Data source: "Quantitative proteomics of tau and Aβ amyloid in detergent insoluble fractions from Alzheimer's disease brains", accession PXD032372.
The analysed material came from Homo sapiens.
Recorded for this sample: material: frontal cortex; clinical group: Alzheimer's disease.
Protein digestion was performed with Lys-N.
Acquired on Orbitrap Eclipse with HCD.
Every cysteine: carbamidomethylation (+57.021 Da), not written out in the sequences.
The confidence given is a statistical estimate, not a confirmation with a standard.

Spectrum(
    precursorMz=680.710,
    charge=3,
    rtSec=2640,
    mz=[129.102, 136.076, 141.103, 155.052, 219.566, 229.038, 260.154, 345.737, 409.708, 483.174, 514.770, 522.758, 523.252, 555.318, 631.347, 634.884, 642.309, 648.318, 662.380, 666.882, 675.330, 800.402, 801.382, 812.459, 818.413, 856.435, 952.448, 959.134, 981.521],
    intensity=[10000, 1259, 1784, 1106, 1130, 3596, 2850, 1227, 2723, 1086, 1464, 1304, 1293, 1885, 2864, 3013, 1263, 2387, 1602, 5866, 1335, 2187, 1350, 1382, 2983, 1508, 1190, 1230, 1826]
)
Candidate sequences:
1) KIGRIEDVTPIPSDSTRR - 90%
Mods: none; Chemical formula: C86H150N28O29; Bond coverage: 5 of 17
Assigned peaks:
* 141.103 = b3-H2O²⁺
* 260.154 = y4²⁺
* 409.708 = y7²⁺
* 514.770 = y9²⁺
* 555.318 = b10²⁺
* 800.402 = y7-H2O
* 801.382 = y7-NH3
* 812.459 = b7
* 818.413 = y7